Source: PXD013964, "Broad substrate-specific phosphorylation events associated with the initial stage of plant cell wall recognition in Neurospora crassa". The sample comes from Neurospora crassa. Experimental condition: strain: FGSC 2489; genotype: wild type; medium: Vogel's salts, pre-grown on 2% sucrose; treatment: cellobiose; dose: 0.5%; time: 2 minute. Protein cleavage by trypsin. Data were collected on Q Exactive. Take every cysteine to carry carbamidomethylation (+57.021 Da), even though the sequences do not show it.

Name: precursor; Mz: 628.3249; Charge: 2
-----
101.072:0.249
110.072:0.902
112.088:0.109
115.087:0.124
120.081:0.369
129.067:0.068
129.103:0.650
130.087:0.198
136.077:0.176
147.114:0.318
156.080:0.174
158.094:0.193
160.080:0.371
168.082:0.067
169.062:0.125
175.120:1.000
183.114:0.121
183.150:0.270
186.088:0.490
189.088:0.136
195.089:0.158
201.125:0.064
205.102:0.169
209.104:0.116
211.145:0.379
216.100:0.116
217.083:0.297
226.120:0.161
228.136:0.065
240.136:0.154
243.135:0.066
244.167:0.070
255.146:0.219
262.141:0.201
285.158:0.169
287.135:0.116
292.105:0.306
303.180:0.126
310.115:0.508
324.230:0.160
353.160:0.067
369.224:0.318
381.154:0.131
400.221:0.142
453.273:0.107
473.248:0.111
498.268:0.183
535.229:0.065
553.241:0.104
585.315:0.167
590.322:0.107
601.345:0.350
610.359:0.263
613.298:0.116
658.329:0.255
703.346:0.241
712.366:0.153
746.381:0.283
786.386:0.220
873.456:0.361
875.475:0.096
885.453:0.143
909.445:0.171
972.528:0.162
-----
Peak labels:
  147.114 y1
  262.141 y2
  590.322 y5
  310.115 b3
  381.154 b4
  553.241 b6
  129.103 y1-H2O
  130.087 y1-NH3
  292.105 b3-H2O
  535.229 b6-H2O
  353.160 a4
  400.221 internal-AITN
  110.072 imm H
Sequences that fit:
* GDHATAITNLDK	90%
Intensity explained: 26% | Protein's organism: Neurospora crassa | Neutral mass: 1254.635 Da | Order not shown by the fragments: G1-H3, T5-A6, T8-L10